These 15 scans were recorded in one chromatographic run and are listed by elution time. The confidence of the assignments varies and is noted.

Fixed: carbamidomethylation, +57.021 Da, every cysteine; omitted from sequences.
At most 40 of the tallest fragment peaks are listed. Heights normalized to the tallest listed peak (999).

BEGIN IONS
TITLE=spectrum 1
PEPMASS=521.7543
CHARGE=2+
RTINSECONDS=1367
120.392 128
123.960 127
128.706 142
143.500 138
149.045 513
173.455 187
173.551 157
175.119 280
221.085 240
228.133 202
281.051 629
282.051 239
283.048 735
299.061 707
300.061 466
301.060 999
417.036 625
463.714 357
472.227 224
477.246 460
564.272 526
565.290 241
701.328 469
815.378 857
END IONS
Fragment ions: y1 +R at 175.119, y5 at 477.246, y6 +S at 564.272, y7 +H at 701.328, y8 +N at 815.378, y9(2+) +Q at 472.227, b2 +VQ at 228.133, y9-NH3(2+) at 463.714
Call: VQNHSGSSAR
Probability: 0.99

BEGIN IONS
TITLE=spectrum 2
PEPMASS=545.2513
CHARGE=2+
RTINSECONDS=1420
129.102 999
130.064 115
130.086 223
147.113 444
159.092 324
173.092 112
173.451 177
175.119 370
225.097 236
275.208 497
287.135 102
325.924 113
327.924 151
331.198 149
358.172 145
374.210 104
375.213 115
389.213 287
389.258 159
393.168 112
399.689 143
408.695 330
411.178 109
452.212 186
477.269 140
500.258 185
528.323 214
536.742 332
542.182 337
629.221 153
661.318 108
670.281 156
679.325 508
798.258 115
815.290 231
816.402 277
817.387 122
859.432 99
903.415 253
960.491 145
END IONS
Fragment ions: y1 +K at 147.113, y2 +K at 275.208, y4 +SD at 477.269, y6 +SD at 679.325, y7(2+) +H at 408.695, y8 +S at 903.415, y8(2+) at 452.212, b3 +WSH at 411.178, b7 at 815.290, y1-H2O at 129.102, y1-NH3 at 130.086, y6-H2O at 661.318, y7-H2O(2+) at 399.689, b3-H2O at 393.168, parent-NH3(2+) at 536.742, int. SH at 225.097, imm. W at 159.092
Call: WSHSDSDKK
Probability: 0.99

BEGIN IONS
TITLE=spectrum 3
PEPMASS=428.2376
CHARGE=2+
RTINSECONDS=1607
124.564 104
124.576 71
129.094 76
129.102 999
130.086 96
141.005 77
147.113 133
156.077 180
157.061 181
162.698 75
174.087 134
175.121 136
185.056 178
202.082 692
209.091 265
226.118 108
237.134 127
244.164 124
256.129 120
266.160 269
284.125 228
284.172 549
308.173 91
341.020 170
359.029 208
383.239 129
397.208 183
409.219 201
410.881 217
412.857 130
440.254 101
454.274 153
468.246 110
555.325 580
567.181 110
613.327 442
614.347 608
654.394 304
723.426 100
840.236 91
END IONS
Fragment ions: y1 +K at 147.113, y2 +H at 284.172, y3 +V at 383.239, y4 +A at 454.274, y5 +T at 555.325, y6 +V at 654.394, b2 +SN at 202.082, y1-H2O at 129.102, y1-NH3 at 130.086, y2-H2O at 266.160, b2-NH3 at 185.056, b3-NH3 at 284.125, a2 at 174.087, int. AVH at 308.173, int. TAVH at 409.219
Call: SNVTAVHK
Probability: 0.99

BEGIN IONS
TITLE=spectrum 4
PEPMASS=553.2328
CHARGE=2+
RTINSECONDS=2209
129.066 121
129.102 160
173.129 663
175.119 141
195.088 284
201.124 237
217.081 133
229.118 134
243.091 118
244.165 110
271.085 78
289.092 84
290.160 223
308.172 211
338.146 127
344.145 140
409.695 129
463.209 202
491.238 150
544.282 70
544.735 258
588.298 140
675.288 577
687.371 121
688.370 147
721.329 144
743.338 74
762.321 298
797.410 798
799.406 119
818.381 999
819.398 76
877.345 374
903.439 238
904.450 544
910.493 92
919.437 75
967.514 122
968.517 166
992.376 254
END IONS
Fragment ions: y1 +R at 175.119, y3 +QC at 463.209, y5 +PD at 675.288, y5(2+) at 338.146, y6 +S at 762.321, y7 +D at 877.345, y8 +D at 992.376, b2 +LD at 229.118, b3 +D at 344.145, a2 at 201.124
Call: LDDSPDQCR
Probability: 0.99

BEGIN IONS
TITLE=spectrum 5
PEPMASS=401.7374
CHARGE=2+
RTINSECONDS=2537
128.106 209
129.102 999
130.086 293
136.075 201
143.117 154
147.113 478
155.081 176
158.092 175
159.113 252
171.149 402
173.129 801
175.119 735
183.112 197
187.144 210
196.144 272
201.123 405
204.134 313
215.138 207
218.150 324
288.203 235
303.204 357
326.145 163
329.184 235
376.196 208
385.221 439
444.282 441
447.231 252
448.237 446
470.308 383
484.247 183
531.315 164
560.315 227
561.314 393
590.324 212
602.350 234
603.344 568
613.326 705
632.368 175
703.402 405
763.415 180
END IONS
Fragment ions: y1 +K at 147.113, y2 +G at 204.134, y3 +V at 303.204, y5 +VE at 531.315, y6 +A at 602.350, y7 +T at 703.402, b2 +VT at 201.123, y1-H2O at 129.102, y1-NH3 at 130.086, b2-H2O at 183.112, a2 at 173.129
Call: VTAVEVGK
Probability: 0.99

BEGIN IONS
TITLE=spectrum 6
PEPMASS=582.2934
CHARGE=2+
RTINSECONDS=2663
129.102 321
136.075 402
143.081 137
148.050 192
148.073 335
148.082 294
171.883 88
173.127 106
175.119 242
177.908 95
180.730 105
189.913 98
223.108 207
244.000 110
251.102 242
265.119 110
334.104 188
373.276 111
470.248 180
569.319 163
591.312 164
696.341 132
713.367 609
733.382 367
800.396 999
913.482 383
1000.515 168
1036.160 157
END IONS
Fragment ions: y1 +R at 175.119, y4 +AHS at 470.248, y5 +V at 569.319, y7 +GS at 713.367, y8 +S at 800.396, y9 +L at 913.482, y10 +S at 1000.515, b2 +YS at 251.102, y7-NH3 at 696.341, a2 at 223.108, imm. Y at 136.075
Call: YSLSGSVAHSR
Probability: 0.99

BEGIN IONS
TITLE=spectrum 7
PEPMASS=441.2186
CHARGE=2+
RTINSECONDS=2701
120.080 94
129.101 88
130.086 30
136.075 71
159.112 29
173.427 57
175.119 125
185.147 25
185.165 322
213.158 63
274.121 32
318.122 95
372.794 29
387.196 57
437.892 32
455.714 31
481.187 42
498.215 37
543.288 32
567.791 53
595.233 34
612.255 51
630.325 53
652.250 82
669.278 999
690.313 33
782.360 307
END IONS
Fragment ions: y1 +R at 175.119, y3 +YC at 498.215, y4 +N at 612.255, y5 +G at 669.278, y6 +L at 782.360, b2 +VL at 213.158, y2-NH3 at 318.122, y3-NH3 at 481.187, y4-NH3 at 595.233, y5-NH3 at 652.250, a2 at 185.165, imm. Y at 136.075
Call: VLGNYCR
Probability: 0.99

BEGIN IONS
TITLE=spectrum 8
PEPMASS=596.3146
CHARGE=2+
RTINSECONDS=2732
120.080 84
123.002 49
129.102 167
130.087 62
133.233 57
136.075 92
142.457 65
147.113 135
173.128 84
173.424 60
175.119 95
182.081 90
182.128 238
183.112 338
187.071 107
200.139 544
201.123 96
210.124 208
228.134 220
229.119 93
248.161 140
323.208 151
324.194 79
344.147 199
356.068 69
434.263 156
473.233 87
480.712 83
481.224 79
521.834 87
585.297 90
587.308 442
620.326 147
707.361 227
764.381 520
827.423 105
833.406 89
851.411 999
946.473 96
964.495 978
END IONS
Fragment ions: y1 +K at 147.113, y2 +T at 248.161, y4 +SV at 434.263, y6 +GE at 620.326, y7 +S at 707.361, y8 +G at 764.381, y9 +S at 851.411, y10 +L at 964.495, b2 +QV at 228.134, y1-H2O at 129.102, y1-NH3 at 130.087, y9-H2O at 833.406, b2-H2O at 210.124, b3-H2O at 323.208, b3-NH3 at 324.194, a2 at 200.139, parent-H2O(2+) at 587.308, int. LS-CO at 173.128, int. LS-H2O at 183.112, int. GE at 187.071, int. LS at 201.123
Call: QVLSGSGESVTK
Probability: 0.99

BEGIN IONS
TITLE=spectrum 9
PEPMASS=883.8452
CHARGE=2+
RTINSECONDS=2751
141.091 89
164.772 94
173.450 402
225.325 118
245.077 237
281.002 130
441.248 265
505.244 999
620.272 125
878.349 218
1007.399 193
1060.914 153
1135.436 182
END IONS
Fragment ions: y4 at 505.244, y5 +D at 620.272, y7 +EE at 878.349, y8 +E at 1007.399, b2 +ED at 245.077, y4-CH4SO at 441.248
Call: EDLNCQEEEDPM(ox)NK
Probability: 0.90

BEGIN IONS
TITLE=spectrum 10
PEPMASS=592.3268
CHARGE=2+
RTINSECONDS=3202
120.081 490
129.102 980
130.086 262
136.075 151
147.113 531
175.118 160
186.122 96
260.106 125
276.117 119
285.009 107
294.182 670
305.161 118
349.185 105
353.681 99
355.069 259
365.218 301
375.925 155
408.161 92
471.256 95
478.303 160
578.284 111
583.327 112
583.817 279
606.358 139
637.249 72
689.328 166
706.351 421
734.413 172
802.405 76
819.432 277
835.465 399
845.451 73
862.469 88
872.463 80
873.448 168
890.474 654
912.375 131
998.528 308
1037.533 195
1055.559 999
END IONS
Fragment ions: y1 +K at 147.113, y2 +F at 294.182, y8 at 1055.559, b7 at 890.474, b8 +F at 1037.533, y1-H2O at 129.102, y1-NH3 at 130.086, b7-H2O at 872.463, b7-NH3 at 873.448, parent-H2O(2+) at 583.327, parent-NH3(2+) at 583.817, imm. F at 120.081, imm. Y at 136.075
Call: KQDLYNKFK
Probability: 0.85

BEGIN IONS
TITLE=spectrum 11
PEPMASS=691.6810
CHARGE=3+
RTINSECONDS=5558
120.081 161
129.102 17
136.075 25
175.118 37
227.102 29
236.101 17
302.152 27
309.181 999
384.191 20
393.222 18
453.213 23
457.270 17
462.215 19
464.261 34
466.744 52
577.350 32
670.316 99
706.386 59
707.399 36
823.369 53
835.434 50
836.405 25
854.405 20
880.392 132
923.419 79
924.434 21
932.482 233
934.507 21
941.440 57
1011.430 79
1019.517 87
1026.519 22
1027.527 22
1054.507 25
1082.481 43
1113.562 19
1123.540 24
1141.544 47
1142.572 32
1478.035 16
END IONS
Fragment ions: y1 +R at 175.118, y3 +FA at 393.222, y4 +A at 464.261, y5 +L at 577.350, y6 +E at 706.386, y7 +E at 835.434, y8 +P at 932.482, y8(2+) at 466.744, y9 +S at 1019.517, b6 at 670.316, b7(2+) +P at 384.191, b8 +S at 854.405, b9 +S at 941.440, b10 +L at 1054.507, b11 +S at 1141.544, b9-H2O at 923.419, b9-H2O(2+) at 462.215, b11-H2O at 1123.540, a10 at 1026.519, int. PE at 227.102, imm. F at 120.081, a10 M+1 at 1027.527
Call: TRPEGEPSSLSPEELAFAR
Probability: 0.99

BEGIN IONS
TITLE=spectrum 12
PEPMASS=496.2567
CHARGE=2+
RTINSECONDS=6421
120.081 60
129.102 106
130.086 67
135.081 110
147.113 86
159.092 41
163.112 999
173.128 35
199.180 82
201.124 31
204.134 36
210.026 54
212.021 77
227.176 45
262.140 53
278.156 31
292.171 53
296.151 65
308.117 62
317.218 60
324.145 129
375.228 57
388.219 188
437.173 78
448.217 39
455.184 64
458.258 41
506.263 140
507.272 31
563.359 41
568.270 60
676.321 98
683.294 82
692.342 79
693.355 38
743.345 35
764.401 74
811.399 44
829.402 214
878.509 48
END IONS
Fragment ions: y1 +K at 147.113, y2 +G at 204.134, b4 at 458.258, y1-H2O at 129.102, y1-NH3 at 130.086, a2 at 201.124
Call: EVTKDQSGK
Probability: 0.80
Close rivals: LSQTSNVDK, 0.05
The evidence is split between these peptides.

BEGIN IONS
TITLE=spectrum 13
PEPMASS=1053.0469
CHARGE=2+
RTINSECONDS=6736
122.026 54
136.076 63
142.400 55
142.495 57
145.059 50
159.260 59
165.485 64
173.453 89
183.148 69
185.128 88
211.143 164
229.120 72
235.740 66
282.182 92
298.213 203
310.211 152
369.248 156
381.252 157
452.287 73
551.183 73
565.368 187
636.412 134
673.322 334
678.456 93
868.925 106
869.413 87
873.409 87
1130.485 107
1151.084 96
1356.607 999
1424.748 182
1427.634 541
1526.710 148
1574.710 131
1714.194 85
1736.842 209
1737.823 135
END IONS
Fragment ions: y6 at 673.322, y8 +AE at 873.409, y13 at 1356.607, y14 +A at 1427.634, y15 +V at 1526.710, y17 +PL at 1736.842, y17(2+) at 868.925, b2 +AL at 185.128, b3 +L at 298.213, b4 +A at 369.248, b7 +PLV at 678.456, int. GS at 145.059, int. PL-CO at 183.148, int. PL at 211.143, int. LAP at 282.182, int. PLV at 310.211, int. APLV at 381.252
Call: ALLAPLVAPEAGEAEPGSQER
Probability: 0.90

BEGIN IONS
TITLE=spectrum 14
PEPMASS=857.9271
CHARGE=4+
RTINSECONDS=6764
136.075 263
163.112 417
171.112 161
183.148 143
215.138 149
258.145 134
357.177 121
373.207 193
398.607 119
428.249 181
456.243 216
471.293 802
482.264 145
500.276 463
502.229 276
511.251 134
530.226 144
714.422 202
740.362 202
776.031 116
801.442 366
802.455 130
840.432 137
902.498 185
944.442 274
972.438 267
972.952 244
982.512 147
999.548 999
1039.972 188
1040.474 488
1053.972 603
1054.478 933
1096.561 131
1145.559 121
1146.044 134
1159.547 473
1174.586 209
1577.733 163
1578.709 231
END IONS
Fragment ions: y4 at 471.293, y7 +GSV at 714.422, y8 +S at 801.442, y9 +T at 902.498, y10 +P at 999.548, y10(2+) at 500.276, b3 +LEN at 357.177, b4 +V at 456.243, b14 at 1577.733, b18(2+) at 972.438, b19(2+) +Y at 1053.972, y2-NH3 at 258.145, y10-NH3 at 982.512, y22-NH3(2+) at 1145.559, a2 at 215.138, a4 at 428.249, int. PPDGY at 530.226, imm. Y at 136.075, b19(2+) M+1 at 1054.478
Call: LENVLFGPHDCSHAPPDGYPIIPTSGSVPVQK
Probability: 0.90

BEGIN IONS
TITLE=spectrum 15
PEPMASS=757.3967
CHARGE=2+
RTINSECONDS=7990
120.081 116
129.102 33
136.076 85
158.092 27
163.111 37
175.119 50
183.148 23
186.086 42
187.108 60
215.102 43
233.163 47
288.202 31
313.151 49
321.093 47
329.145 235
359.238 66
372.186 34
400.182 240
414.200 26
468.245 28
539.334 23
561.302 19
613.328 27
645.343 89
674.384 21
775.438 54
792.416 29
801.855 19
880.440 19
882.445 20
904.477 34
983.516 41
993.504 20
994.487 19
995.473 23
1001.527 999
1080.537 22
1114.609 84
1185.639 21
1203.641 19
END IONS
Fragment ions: y1 +R at 175.119, y2 +L at 288.202, y3 +A at 359.238, y5 +SD at 561.302, y6 +L at 674.384, y7 +T at 775.438, y8 +E at 904.477, y9 +P at 1001.527, y10 +L at 1114.609, y11 +A at 1185.639, b2 +DV at 215.102, b3 +N at 329.145, b4 +A at 400.182, y1-NH3 at 158.092, y9-H2O at 983.516, a2 at 187.108, a4 at 372.186, int. NA at 186.086
Call: DVNALPETLSDALR
Probability: 0.99

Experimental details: The sample derives from Homo sapiens. The study asks how the antiviral protein viperin affects cholesterol biosynthesis and which proteins it binds. FLAG-tagged viperin or empty vector was expressed in HEK293T cells, and anti-FLAG immunoprecipitates were analysed by label-free proteomics in triplicate to define the viperin interactome. Sample details: strain: HEK293T; material: cells; genotype: 3x-FLAG empty vector; treatment: anti-FLAG pull-down; extract: anti-FLAG immunoprecipitation. Protease for the digest: trypsin. The measurements used Orbitrap Fusion as the mass spectrometer and HCD for fragmentation.